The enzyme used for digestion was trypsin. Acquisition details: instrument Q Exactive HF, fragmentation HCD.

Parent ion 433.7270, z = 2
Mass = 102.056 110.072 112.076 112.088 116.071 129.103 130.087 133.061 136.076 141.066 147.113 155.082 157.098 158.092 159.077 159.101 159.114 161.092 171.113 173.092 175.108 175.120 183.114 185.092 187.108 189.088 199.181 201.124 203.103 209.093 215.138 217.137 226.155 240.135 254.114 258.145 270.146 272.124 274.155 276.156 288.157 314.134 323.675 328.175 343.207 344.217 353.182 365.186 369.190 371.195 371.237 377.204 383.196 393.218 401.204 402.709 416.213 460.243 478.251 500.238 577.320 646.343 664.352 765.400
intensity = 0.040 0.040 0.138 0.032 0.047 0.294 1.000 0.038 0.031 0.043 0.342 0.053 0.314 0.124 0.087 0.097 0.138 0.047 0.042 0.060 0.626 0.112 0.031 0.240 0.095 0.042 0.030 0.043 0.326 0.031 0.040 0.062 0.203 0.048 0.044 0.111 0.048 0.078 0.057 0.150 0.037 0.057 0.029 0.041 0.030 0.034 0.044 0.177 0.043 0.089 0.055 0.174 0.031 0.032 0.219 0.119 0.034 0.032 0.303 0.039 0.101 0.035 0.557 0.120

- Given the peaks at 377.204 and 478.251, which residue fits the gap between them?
  The peaks are 101.047 apart, matching threonine (T) with residue mass 101.048.

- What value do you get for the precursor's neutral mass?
  Neutral mass = 2 × (m/z − 1.00728) = 865.439 Da.

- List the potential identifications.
  TTSVTTEK - 0.99

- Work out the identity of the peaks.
  130.087 → y1-NH3
175.108 → a2
664.352 → y6
147.113 → y1
203.103 → b2
478.251 → y4
129.103 → y1-H2O
185.092 → b2-H2O
377.204 → y3
276.156 → y2
159.114 → SV-CO internal
765.400 → y7
258.145 → y2-H2O
577.320 → y5
187.108 → SV internal
371.195 → b4-H2O
272.124 → b3-H2O
270.146 → TSV-H2O internal
161.092 → TS-CO internal
201.124 → VT internal
189.088 → TS internal
102.056 → imm. E
288.157 → TSV internal
646.343 → y6-H2O
460.243 → y4-H2O
183.114 → VT-H2O internal
323.675 → y6-H2O++

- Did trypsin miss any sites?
  No missed cleavages.

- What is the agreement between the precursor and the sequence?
  The calculated m/z comes out at 433.7269, for an error of +0.2 ppm.

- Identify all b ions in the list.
  b2.